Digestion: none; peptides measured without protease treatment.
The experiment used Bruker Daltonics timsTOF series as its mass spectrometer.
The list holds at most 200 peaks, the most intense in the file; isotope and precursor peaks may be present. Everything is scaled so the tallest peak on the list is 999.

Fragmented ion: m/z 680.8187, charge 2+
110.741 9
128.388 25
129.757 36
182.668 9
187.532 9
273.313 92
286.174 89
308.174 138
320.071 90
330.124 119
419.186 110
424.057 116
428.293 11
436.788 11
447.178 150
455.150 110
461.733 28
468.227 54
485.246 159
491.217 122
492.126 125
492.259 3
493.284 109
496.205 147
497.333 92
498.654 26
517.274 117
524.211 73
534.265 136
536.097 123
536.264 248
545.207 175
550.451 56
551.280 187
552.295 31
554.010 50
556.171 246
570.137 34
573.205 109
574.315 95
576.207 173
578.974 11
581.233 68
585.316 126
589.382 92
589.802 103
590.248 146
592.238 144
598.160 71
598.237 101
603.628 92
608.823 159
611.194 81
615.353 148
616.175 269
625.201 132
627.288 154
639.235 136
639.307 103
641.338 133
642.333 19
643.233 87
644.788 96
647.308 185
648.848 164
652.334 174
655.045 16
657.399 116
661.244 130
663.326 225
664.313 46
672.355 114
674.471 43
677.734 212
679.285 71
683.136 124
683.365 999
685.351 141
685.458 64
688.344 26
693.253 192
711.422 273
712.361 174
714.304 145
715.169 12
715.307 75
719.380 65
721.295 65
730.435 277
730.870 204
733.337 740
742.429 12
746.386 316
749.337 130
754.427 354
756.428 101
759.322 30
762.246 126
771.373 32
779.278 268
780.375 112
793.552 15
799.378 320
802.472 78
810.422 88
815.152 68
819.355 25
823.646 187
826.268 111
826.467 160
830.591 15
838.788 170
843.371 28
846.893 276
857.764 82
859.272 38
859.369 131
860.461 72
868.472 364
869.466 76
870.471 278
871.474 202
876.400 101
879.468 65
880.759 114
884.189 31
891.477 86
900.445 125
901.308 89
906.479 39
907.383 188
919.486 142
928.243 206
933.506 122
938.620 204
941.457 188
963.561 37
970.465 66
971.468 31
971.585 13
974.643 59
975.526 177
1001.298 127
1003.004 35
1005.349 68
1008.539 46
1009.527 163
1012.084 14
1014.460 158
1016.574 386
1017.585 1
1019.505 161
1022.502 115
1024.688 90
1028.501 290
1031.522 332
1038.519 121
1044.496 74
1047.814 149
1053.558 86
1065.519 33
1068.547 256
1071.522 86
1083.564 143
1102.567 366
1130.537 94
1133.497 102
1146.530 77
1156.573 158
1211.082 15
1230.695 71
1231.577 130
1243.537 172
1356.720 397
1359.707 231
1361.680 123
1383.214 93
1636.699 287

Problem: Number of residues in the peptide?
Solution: The peptide is 11 residues long.

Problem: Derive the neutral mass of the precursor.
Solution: In daltons, 1359.623, from (m/z − 1.00728) × 2.

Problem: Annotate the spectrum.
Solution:
y3 485.246
y5 683.365
y6 754.427
y7 868.472
y8 1031.522
y9 1102.567
y10 1231.577
b3 330.124
b8 876.400
y3-17 468.227
b6-17 661.244
b7-18 759.322
b8-17 859.369
b9-18 1014.460
y7 iso1 869.466

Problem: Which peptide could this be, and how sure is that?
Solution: EEAYNAVVRYF, probability 99%

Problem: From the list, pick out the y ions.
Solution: y3, y5, y6, y7, y8, y9 and y10.